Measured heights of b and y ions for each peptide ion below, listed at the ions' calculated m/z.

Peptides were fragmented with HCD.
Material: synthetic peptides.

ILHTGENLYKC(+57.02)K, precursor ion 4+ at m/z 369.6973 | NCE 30
307.143:100.0 [y2]
598.302:100.0 [y4]
556.774:74.0 [y9^2]
417.205:70.0 [y10^3]
435.238:58.0 [y3]
506.250:29.0 [y8^2]
454.899:23.0 [y11^3]
625.303:20.0 [y10^2]
299.655:18.0 [y4^2]
765.389:18.0 [b7]
711.386:16.0 [y5]
825.429:16.0 [y6]
147.113:13.0 [y1]
356.197:10.0 [y5^2]
413.218:10.0 [y6^2]
477.739:8.0 [y7^2]
954.471:4.0 [y7]
1011.493:4.0 [y8]
364.234:3.0 [b3]
651.346:3.0 [b6]
182.621:2.0 [b3^2]

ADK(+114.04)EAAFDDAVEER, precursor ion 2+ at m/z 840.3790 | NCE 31
1122.506:100.0 [y10]
1051.469:90.0 [y9]
980.432:82.0 [y8]
1251.549:48.0 [y11]
833.364:42.0 [y7]
429.209:35.0 [b3]
603.310:31.0 [y5]
718.337:30.0 [y6]
747.347:21.0 [y12^2]
304.162:20.0 [y2]
558.252:20.0 [b4]
433.204:19.0 [y3]
629.289:17.0 [b5]
175.119:12.0 [y1]
700.326:12.0 [b6]
532.273:9.0 [y4]
847.394:5.0 [b7]
804.860:4.0 [y13^2]
962.421:3.0 [b8]
1247.554:2.0 [b11]
187.071:1.0 [b2]
1148.485:1.0 [b10]

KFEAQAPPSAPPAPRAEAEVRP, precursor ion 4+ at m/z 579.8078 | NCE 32
645.352:100.0 [y12^2]
772.913:82.0 [y15^2]
773.412:80.8 [b15^2]
596.825:74.4 [y11^2]
548.299:68.0 [y10^2]
675.346:66.7 [b6]
547.962:53.9 [y16^3]
430.570:47.4 [y12^3]
724.386:33.3 [y14^2]
371.240:24.4 [y3]
604.309:15.4 [b5]
680.870:15.4 [y13^2]
821.439:14.1 [y16^2]
515.611:12.8 [y15^3]
515.944:12.8 [b15^3]
476.250:10.3 [b4]
571.320:10.3 [y5]
302.658:7.7 [b5^2]
386.703:7.7 [b7^2]
116.071:6.4 [y1]
398.219:6.4 [y11^3]
1027.521:6.4 [b10]
338.177:5.1 [b6^2]
772.399:5.1 [b7]
405.213:3.8 [b3]
512.780:3.8 [y9^2]
614.327:3.8 [y18^3]
276.171:2.6 [b2]
700.362:2.6 [y6]
771.400:2.6 [y7]
956.484:2.6 [b9]
454.249:1.3 [y13^3]
730.043:1.3 [y21^3]

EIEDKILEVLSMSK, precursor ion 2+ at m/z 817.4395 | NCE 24
906.496:100.0 [y8]
1019.581:79.0 [y9]
696.376:68.4 [y12^2]
728.383:60.0 [b6]
793.412:55.8 [y7]
752.918:54.7 [y13^2]
565.301:48.4 [y5]
234.145:47.4 [y2]
664.370:26.3 [y6]
452.217:24.2 [y4]
1262.702:23.2 [y11]
147.113:22.1 [y1]
615.298:20.0 [b5]
1147.676:20.0 [y10]
841.467:18.9 [b7]
631.855:17.9 [y11^2]
487.203:14.7 [b4]

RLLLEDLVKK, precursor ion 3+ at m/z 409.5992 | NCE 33
383.277:100.0 [b3]
496.361:65.0 [b4]
275.208:43.0 [y2]
147.113:36.0 [y1]
740.430:29.0 [b6]
270.192:28.0 [b2]
602.387:21.0 [y5]
374.276:20.0 [y3]
731.430:15.0 [y6]
487.360:13.0 [y4]
625.403:11.0 [b5]
244.184:5.0 [y4^2]
853.514:4.0 [b7]

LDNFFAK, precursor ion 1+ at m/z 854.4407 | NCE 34
343.161:100.0 [b3]
365.218:58.0 [y3]
490.230:36.0 [b4]
218.150:34.0 [y2]
626.330:31.0 [y5]
229.118:25.0 [b2]
512.287:24.0 [y4]
147.113:23.0 [y1]
637.298:13.0 [b5]
741.357:8.0 [y6]
708.335:5.0 [b6]

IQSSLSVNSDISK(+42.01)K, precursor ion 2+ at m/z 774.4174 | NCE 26
1306.685:100.0 [y12]
1019.537:67.0 [y9]
242.150:52.0 [b2]
833.436:37.0 [y7]
932.505:22.0 [y8]
1219.653:22.0 [y11]
1132.621:19.0 [y10]
404.250:17.0 [y3]
329.182:14.0 [b3]
719.393:11.0 [y6]
717.875:9.0 [y13^2]
416.214:8.0 [b4]
517.334:8.0 [y4]
529.298:6.0 [b5]
317.218:5.0 [y2]
632.361:5.0 [y5]
147.113:4.0 [y1]
653.846:3.0 [y12^2]
616.330:2.0 [b6]
715.398:2.0 [b7]
1031.500:2.0 [b10]
1144.584:2.0 [b11]
566.814:1.0 [y10^2]
1434.743:1.0 [y13]

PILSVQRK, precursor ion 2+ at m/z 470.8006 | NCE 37
730.457:100.0 [y6]
843.541:33.0 [y7]
617.373:31.0 [y5]
211.144:18.0 [b2]
530.341:4.0 [y4]
324.228:2.0 [b3]

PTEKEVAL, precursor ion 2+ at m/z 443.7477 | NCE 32
132.102:100.0 [y1]
203.139:60.7 [y2]
456.245:48.3 [b4]
585.288:43.8 [b5]
789.435:33.7 [y7]
755.393:30.3 [b7]
199.108:27.0 [b2]
684.356:27.0 [b6]
342.682:22.5 [b6^2]
688.388:18.0 [y6]
328.150:13.5 [b3]
378.200:13.5 [b7^2]
293.148:12.4 [b5^2]

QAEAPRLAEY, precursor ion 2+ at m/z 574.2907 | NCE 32
748.399:100.0 [y6]
948.479:68.0 [y8]
819.436:49.0 [y7]
182.081:33.0 [y1]
483.754:20.0 [b9^2]
1019.516:19.0 [y9]
474.743:17.0 [y8^2]
200.103:11.0 [b2]
329.146:8.0 [b3]
374.703:5.0 [y6^2]
966.500:5.0 [b9]
410.222:4.0 [y7^2]
651.346:4.0 [y5]
837.458:2.0 [b8]
400.183:1.0 [b4]

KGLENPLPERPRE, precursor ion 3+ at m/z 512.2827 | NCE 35
703.873:100.0 [y12^2]
554.299:23.0 [y9^2]
497.277:18.0 [y8^2]
618.820:18.0 [y10^2]
675.362:18.0 [y11^2]
639.346:15.0 [b6]
542.293:7.0 [b5]
783.411:5.0 [y6]
392.209:3.0 [y6^2]
401.214:3.0 [y3]
279.161:2.0 [y4^2]
557.315:2.0 [y4]
186.124:1.0 [b2]
299.208:1.0 [b3]
428.250:1.0 [b4]
993.548:1.0 [y8]

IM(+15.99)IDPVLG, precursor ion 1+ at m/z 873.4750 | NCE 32
261.127:100.0 [b2]
489.238:64.0 [b4]
385.245:44.0 [y4]
685.359:31.0 [b6]
374.211:20.0 [b3]
798.443:10.0 [b7]
586.291:9.0 [b5]
189.123:7.0 [y2]
500.271:5.0 [y5]
288.192:3.0 [y3]

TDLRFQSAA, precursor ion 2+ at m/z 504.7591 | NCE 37
217.082:100.0 [b2]
761.394:83.0 [b6]
848.426:81.0 [b7]
792.436:79.0 [y7]
161.092:75.0 [y2]
486.267:73.0 [b4]
633.336:63.0 [b5]
679.352:32.0 [y6]
907.463:27.0 [y8]
381.201:13.0 [b6^2]
919.463:13.0 [b8]
248.124:10.0 [y3]
424.717:8.0 [b7^2]
330.166:7.0 [b3]
376.183:3.0 [y4]
460.235:3.0 [b8^2]
243.637:2.0 [b4^2]

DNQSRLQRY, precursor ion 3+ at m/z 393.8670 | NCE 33
475.762:100.0 [y7^2]
411.733:89.0 [y6^2]
182.081:47.0 [y1]
579.325:43.0 [y4]
466.241:42.0 [y3]
368.217:38.0 [y5^2]
338.182:31.0 [y2]
532.783:24.0 [y8^2]
230.077:18.0 [b2]